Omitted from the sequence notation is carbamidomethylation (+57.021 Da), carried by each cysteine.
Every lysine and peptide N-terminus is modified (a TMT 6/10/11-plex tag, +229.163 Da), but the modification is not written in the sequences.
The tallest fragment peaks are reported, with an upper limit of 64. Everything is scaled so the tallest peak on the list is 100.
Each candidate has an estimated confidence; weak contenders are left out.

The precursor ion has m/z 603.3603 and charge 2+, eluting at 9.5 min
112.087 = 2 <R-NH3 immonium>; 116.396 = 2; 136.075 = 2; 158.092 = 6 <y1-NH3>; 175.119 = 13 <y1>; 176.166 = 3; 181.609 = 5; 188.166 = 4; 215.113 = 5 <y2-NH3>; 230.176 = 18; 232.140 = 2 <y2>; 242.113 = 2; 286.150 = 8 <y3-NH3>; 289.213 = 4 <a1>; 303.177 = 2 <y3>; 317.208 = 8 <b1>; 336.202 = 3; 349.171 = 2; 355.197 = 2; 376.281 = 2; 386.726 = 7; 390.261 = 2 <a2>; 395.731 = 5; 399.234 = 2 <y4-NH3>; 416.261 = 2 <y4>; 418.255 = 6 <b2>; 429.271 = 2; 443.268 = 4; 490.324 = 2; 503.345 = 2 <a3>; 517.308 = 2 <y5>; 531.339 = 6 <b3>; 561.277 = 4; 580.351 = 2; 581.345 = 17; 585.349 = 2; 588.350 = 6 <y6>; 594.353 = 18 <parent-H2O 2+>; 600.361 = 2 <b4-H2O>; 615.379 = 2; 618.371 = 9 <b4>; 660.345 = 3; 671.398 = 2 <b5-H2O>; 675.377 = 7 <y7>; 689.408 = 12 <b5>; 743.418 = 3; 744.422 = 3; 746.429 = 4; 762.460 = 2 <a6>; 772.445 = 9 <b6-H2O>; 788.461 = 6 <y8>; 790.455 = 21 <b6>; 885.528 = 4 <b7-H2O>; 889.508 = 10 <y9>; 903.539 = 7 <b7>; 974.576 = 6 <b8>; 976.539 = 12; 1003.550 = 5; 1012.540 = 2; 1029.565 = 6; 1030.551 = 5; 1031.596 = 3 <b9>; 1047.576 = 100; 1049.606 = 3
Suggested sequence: STLSATLAGR
Certainty: near certain, 99%
Modifications: only the fixed ones
Calculated monoisotopic mass: 1204.6978 Da
Share of listed intensity explained: 46%
Backbone bonds with an ion: 9 of 9
Order not fixed by the main ion series: none

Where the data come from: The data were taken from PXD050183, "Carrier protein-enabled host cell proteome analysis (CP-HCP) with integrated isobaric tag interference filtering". The origin of the sample is Escherichia coli. Recorded for this sample: strain: DH5-alpha; material: cell lysate digest; medium: LB broth. Proteolysis was carried out with trypsin. These are HCD spectra acquired on Orbitrap Fusion.